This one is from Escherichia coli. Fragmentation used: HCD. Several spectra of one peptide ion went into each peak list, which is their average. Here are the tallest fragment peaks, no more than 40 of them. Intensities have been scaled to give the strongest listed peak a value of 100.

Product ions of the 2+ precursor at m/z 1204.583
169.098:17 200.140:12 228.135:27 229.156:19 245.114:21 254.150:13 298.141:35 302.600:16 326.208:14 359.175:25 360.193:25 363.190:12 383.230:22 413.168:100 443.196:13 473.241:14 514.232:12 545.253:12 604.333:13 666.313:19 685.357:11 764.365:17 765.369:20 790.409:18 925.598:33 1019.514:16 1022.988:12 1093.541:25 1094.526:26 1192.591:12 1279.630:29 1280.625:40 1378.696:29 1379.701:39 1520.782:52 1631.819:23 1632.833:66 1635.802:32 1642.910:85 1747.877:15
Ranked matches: {"NLMWN(+0.98)IDPYLQTQWQLSEK": "almost certain, 99%"}
Elemental formula: C110H162N26O33S | Monoisotopic mass: 2407.1518 Da | Cleavages seen: 9 of 18 | Protein match: Pyrroloquinoline quinone transporter (pqqU, P76115) | Organism: Escherichia coli
Assigned peaks:
* 200.14 = a2
* 228.14 = b2
* 359.18 = b3
* 363.19 = y3
* 545.25 = b4
* 604.33 = y5
* 790.41 = y6
* 1019.51 = y8
* 1520.78 = y12
* 1635.80 = y13